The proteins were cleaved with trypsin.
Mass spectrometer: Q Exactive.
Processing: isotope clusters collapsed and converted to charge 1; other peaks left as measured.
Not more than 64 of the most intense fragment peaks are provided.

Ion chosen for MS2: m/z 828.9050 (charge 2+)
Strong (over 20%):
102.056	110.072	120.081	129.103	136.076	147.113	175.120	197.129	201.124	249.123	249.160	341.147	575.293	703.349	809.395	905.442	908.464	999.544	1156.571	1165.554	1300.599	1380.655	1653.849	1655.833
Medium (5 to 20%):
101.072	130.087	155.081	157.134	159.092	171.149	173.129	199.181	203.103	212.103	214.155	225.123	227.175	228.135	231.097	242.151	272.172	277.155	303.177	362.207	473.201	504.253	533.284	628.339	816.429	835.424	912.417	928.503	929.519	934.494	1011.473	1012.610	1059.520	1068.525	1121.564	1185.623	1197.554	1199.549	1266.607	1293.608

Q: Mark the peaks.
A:
102.056: immonium E
120.081: immonium F
136.076: immonium Y
175.120: y1+
249.160: a2+
272.172: y2+
277.155: b2+
533.284: y4+
809.395: y6+
908.464: y7+
1380.655: y12+

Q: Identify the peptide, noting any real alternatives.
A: YISGDNVVFENFPR
How sure: 99%
Competing matches: none

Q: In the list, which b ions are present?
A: b2.